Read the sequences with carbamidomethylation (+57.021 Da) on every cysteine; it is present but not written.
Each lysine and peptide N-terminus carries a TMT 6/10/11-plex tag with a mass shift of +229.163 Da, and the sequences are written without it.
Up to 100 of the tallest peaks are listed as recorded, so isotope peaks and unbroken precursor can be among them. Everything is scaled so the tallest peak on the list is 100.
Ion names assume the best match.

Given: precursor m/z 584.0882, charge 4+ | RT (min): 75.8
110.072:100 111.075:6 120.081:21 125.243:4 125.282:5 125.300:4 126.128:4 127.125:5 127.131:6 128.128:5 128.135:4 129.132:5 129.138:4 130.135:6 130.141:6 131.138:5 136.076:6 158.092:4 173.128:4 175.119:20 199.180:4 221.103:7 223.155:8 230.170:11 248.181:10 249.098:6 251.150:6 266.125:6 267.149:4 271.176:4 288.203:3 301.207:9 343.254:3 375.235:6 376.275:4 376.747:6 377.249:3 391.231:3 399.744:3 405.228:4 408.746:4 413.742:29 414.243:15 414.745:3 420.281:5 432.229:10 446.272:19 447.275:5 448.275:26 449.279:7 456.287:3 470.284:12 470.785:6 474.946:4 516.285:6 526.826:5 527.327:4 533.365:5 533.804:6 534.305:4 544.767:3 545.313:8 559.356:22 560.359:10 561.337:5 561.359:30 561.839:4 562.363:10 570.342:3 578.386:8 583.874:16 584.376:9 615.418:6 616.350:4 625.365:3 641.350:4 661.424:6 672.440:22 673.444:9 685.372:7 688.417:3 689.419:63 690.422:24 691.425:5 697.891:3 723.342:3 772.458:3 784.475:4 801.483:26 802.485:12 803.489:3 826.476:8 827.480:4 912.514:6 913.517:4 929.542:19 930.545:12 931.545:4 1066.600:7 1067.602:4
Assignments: 110.07 (immonium H); 111.08 (immonium H isotope); 120.08 (immonium F); 126.13 (reporter); 127.13 (reporter); 127.13 (reporter); 128.13 (reporter); 128.14 (reporter); 129.13 (reporter); 129.14 (reporter); 130.14 (reporter); 130.14 (reporter); 131.14 (reporter); 158.09 (y1-NH3); 175.12 (y1); 223.16 (internal HI-CO); 230.17 (whole tag); 251.15 (internal HI); 266.13 (internal QH); 271.18 (y2-NH3); 288.20 (y2); 301.21 (b1); 375.24 (y3); 405.23 (b5-NH3++); 413.74 (b5++); 414.24 (b5++ isotope); 414.75 (b5++ 2nd isotope); 420.28 (a2); 446.27 (y4); 447.28 (y4 isotope); 448.28 (b2); 449.28 (b2 isotope); 470.28 (b6++); 470.79 (b6++ isotope); 526.83 (b7++); 527.33 (b7++ isotope); 533.37 (a3); 533.80 (y9++); 534.31 (y9++ isotope); 559.36 (y5); 560.36 (y5 isotope); 561.34 (b8-H2O++); 561.36 (b3); 561.84 (b8-H2O++ isotope); 562.36 (b3 isotope); 570.34 (b8++); 625.37 (b9-H2O++); 641.35 (y11++); 661.42 (a4); 672.44 (y6); 673.44 (y6 isotope); 689.42 (b4); 690.42 (b4 isotope); 691.43 (b4 2nd isotope); 697.89 (y12++); 801.48 (y7); 802.49 (y7 isotope); 803.49 (y7 2nd isotope); 826.48 (b5); 827.48 (b5 isotope); 912.51 (y8-NH3); 913.52 (y8-NH3 isotope); 929.54 (y8); 930.55 (y8 isotope); 931.55 (y8 2nd isotope); 1066.60 (y9); 1067.60 (y9 isotope)
Suggested sequence: AFLQHILSQHQELLASIR
Probability correct: 99%
Other candidates: none close
PTMs: only the fixed ones
Error: +0.8 ppm
Intensity explained: 81%
Backbone bonds with an ion: 17 of 17
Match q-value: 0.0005
From protein: ATP synthase subunit alpha (atp5fa1, A0A8C5BS87)
Neutral mass: 2332.324 Da
Order not shown by the fragments: none

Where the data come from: Source species: Gadus morhua. Recorded for this sample: material: liver. Enzyme used for proteolysis: trypsin. Setup: Q Exactive, HCD.